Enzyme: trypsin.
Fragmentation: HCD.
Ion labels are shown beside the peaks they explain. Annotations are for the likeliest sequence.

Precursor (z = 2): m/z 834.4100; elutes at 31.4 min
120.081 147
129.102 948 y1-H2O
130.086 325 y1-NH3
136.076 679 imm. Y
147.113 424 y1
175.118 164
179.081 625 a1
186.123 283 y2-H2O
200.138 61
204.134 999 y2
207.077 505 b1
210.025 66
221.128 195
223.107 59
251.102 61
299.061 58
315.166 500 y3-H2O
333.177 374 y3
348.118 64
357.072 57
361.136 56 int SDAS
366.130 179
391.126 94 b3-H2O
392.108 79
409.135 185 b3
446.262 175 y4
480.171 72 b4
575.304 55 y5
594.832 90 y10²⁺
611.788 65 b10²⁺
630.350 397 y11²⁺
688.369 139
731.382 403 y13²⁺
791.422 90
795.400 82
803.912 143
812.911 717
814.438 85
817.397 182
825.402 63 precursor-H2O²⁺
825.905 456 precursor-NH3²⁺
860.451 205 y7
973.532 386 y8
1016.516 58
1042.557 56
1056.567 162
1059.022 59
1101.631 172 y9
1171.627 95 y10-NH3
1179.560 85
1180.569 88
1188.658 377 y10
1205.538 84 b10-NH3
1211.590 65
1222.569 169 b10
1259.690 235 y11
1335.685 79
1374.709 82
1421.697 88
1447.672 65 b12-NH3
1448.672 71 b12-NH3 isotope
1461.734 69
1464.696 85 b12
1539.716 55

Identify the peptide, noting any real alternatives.
(+43.01)-YSDASKLREEIEGK
Chance of being right: 90%
Other possibilities: none

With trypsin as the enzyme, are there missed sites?
Total missed: 2 (after K6 and R8).

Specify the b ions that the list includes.
b1, b3, b4, b10 and b12.